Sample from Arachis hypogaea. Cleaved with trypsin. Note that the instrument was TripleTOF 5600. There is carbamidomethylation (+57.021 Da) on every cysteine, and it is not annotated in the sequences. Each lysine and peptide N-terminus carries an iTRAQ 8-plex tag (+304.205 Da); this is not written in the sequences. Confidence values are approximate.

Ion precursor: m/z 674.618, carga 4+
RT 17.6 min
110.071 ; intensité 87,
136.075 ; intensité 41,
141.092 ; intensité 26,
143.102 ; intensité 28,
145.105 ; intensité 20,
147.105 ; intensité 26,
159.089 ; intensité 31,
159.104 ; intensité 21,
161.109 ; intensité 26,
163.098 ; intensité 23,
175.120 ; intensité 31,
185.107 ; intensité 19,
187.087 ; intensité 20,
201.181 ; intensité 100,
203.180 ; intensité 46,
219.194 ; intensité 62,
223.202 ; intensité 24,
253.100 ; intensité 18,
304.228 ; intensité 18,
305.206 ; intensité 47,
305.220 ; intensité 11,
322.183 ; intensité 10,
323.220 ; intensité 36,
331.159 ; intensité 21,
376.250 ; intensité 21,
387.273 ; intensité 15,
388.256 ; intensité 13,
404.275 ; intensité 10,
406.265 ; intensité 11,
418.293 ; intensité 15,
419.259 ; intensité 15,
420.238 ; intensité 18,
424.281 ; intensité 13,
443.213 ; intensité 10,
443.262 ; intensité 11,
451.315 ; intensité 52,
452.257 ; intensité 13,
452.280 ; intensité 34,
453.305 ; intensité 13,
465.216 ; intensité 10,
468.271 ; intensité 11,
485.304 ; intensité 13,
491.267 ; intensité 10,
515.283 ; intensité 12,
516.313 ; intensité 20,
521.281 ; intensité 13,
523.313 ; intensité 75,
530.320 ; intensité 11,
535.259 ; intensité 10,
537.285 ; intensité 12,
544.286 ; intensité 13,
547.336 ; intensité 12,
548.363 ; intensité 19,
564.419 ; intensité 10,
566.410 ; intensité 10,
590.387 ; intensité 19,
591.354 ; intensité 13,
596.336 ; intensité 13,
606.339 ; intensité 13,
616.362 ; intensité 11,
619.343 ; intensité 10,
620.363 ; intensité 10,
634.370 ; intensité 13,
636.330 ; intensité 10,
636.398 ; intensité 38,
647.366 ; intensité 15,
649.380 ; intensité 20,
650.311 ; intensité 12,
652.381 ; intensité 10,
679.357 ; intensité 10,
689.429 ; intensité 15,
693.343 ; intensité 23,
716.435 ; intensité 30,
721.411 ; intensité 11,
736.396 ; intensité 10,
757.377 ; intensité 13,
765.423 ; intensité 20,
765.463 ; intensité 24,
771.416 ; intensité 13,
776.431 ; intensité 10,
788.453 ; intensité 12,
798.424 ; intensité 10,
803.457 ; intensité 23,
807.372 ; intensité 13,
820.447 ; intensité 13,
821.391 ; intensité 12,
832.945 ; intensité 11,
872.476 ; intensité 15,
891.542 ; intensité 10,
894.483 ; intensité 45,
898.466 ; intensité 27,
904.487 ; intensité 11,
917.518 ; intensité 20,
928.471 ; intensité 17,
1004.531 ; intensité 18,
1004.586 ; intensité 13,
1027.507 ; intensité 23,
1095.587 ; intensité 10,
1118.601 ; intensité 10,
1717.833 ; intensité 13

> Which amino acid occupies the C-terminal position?
Arginine, i.e. R.

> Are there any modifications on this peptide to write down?
No, none.

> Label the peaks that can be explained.
175.120 y1, 387.273 y3, 516.313 y4, 716.435 y6, 803.457 y7, 917.518 y8, 1004.531 y9, 1118.601 y10, 452.280 b1, 523.313 b2, 636.398 b3, 894.483 b5, 424.281 a1, 443.213 ALEE internal, 110.071 imm H

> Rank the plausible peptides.
FALEEHNKNSNSSLELVR
Probability correct: 0.99